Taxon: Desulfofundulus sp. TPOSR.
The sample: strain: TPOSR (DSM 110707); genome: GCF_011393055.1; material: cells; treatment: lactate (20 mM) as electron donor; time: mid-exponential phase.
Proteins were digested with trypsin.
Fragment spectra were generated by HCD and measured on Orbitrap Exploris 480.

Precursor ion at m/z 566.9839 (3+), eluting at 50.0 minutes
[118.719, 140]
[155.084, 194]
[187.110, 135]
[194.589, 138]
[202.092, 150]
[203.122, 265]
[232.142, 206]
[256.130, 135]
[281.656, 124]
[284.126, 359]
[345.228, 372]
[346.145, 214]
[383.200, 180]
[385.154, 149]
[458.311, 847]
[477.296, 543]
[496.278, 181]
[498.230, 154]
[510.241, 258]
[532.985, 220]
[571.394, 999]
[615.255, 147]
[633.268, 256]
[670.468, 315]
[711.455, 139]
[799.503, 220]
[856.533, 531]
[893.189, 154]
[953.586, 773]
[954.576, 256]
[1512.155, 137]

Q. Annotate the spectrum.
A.
| m/z | ion |
|---|---|
| 232.142 | y2 +GR |
| 345.228 | y3 +L |
| 458.311 | y4 +I |
| 571.394 | y5 +L |
| 670.468 | y6 +V |
| 799.503 | y7 +E |
| 856.533 | y8 +G |
| 953.586 | y9 +P |
| 477.296 | y9^2 |
| 346.145 | b3 +MVD |
| 633.268 | b5 +WT |
| 615.255 | b5-18 |
| 203.122 | a2 |
| 155.084 | internal PG |
| 284.126 | internal PGE |
| 496.278 | internal PGEVL |

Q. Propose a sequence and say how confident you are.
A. {"MVDWTIPGEVLILGR": 0.99}

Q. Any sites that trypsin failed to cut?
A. No, none.